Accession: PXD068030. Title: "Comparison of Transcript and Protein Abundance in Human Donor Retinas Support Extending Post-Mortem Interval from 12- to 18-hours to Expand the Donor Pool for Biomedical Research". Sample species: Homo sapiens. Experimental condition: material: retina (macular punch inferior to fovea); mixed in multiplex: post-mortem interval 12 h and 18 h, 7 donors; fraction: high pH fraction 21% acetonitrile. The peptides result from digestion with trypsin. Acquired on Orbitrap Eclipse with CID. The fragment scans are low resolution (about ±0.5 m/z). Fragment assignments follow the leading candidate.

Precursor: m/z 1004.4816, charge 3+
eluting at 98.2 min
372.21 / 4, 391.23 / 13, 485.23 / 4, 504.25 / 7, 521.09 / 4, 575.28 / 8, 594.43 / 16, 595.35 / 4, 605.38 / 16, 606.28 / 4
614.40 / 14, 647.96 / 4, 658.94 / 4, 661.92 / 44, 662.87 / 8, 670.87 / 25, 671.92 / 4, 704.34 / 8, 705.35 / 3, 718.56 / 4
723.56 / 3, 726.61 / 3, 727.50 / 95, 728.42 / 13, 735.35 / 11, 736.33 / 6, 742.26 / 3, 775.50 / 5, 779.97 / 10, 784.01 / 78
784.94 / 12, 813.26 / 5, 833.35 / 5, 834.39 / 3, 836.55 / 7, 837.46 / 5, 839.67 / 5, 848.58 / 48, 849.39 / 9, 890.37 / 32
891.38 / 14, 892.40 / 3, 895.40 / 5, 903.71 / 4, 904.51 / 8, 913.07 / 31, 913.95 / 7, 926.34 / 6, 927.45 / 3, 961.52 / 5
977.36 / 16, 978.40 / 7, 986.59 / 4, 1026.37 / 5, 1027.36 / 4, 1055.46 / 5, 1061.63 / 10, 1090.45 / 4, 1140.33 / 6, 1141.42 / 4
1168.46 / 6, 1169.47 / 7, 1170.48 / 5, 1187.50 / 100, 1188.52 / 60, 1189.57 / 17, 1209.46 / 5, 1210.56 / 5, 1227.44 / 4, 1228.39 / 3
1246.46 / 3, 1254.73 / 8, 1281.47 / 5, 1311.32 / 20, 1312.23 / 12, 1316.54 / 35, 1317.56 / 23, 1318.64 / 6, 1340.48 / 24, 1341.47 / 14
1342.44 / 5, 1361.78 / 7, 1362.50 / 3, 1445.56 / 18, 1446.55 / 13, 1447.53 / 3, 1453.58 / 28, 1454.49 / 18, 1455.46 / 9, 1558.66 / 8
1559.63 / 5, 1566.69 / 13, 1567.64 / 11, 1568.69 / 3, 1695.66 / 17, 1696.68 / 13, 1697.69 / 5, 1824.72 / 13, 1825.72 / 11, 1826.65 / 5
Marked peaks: y3+ 391.23 | y4+ 504.25 | y5+ 575.28 | y11++ 594.43 | b7++ 614.40 | y12++ 658.94 | b8++ 670.87 | y6+ 704.34 | y6+ isotope 705.35 | b9++ 727.50 | b3+ 735.35 | b3+ isotope 736.33 | y14++ 779.97 | b10++ 784.01 | y7+ 833.35 | y7+ isotope 834.39 | y15++ 836.55 | b11++ 848.58 | y8+ 890.37 | y8+ isotope 891.38 | b4+ 895.40 | b12++ 913.07 | b13++ 961.52 | y9+ 977.36 | y9+ isotope 978.40 | b5+ 1026.37 | b5+ isotope 1027.36 | b15++ 1061.63 | y10+ 1090.45 | b6+ 1140.33 | b6+ isotope 1141.42 | y11-H2O+ 1169.47 | y11+ 1187.50 | y11+ isotope 1188.52 | b7-H2O+ 1209.46 | b7-H2O+ isotope 1210.56 | b7+ 1227.44 | b7+ isotope 1228.39 | b20++ 1311.32 | y12+ 1316.54 | y12+ isotope 1317.56 | b8+ 1340.48 | b8+ isotope 1341.47 | y13+ 1445.56 | y13+ isotope 1446.55 | b9+ 1453.58 | b9+ isotope 1454.49 | y14+ 1558.66 | y14+ isotope 1559.63 | b10+ 1566.69 | b10+ isotope 1567.64 | b11+ 1695.66 | b11+ isotope 1696.68 | b12+ 1824.72 | b12+ isotope 1825.72
First choice: (+304.21)-DWEC(+57.02)MNSLLLEEPLSGEEALTDR (99%)
Formula: C122[13C]7H204N30[15N]2O46S2
Share of listed intensity explained: 76%
Backbone bonds with an ion: 18 of 22
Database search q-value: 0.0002
From protein: Cohesin subunit SA-2 (STAG2, Q8N3U4)
Measured neutral mass: 3010.423 Da